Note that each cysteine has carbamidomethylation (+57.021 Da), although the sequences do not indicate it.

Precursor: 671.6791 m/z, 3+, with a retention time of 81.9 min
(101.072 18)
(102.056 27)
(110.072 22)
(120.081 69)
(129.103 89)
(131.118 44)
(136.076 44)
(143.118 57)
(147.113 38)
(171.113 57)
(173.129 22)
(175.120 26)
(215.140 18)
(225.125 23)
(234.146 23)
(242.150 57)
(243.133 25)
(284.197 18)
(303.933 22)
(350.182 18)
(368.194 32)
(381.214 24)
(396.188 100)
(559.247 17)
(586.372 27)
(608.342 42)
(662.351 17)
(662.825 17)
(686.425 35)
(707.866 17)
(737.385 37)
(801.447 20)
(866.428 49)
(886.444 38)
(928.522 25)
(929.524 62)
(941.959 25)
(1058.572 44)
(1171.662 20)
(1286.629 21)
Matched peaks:
* 147.113 = y1 +K
* 234.146 = y2 +S
* 381.214 = y3 +F
* 608.342 = y6 +GGL
* 737.385 = y7 +E
* 866.428 = y8 +E
* 1286.629 = y12
* 707.866 = y13++ +K
* 886.444 = y16++ +EDL
* 242.150 = b2 +LQ
* 129.103 = y1-H2O
* 941.959 = y17-NH3++
* 225.125 = b2-NH3
* 101.072 = imm Q
* 102.056 = imm E
* 120.081 = imm F
* 136.076 = imm Y
Potential peptides:
  LQEDLKGYSIEEGGLFSK (near certain, 99%)
Chemical formula: C90H141N21O31
Calculated monoisotopic mass: 2012.0102 Da
Precursor error: +2.6 ppm

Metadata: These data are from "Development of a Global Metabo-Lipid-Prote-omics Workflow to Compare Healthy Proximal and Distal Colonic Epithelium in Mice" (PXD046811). Organism: Mus musculus. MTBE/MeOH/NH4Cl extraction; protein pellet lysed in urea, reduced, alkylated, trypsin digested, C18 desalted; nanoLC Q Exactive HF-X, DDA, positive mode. Recorded for this sample: genotype: wild type; health: healthy. Digestion: trypsin. The peptide ions were fragmented by HCD; the mass spectrometer was Q Exactive HF-X.